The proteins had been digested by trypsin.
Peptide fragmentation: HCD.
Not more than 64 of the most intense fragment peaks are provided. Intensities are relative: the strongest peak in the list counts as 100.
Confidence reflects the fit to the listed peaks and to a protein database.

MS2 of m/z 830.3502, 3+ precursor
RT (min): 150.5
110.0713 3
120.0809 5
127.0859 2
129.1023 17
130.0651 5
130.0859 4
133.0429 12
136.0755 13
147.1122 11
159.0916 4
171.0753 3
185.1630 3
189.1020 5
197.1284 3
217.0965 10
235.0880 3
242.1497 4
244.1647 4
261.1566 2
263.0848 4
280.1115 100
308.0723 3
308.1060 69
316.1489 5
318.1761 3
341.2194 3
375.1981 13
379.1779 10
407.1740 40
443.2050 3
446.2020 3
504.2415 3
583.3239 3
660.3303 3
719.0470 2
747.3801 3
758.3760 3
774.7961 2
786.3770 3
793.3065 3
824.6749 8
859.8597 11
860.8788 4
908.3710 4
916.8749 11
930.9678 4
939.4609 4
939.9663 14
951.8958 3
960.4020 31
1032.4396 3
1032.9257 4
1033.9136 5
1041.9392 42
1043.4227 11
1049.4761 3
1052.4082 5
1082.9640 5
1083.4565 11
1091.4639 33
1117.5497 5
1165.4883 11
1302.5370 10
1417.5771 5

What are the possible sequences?
C[+57.0215]FVYSNGLMDHLC[+57.0215]VC[+57.0215]EEGGNK [almost certain]

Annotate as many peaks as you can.
147.11 (y(1)), 261.16 (y(2)), 318.18 (y(3)), 375.20 (y(4)), 504.24 (y(5)), 793.31 (y(7)), 1052.41 (y(9)), 1165.49 (y(10)), 1302.54 (y(11)), 1417.58 (y(12)), 859.86 (y(15)(2+)), 916.87 (y(16)(2+)), 960.40 (y(17)(2+)), 1041.94 (y(18)(2+)), 1091.46 (y(19)(2+)), 308.11 (b(2)), 407.17 (b(3)), 129.10 (y(1)-H2O), 130.09 (y(1)-NH3), 908.37 (y(16)-NH3(2+)), 951.90 (y(17)-NH3(2+)), 1032.93 (y(18)-H2O(2+)), 1082.96 (y(19)-NH3(2+)), 133.04 (a(1)), 280.11 (a(2)), 379.18 (a(3)), 824.67 (precursor-NH3(3+)), 110.07 (imm H), 120.08 (imm F), 136.08 (imm Y), 1083.46 (y(19)-NH3(2+) iso1)

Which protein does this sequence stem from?
Mitochondrial glutathione transporter SLC25A40 (SLC25A40, Q8TBP6), residues 55 to 75.

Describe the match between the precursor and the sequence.
From the calculated m/z, 830.3499, an error of +0.3 ppm follows.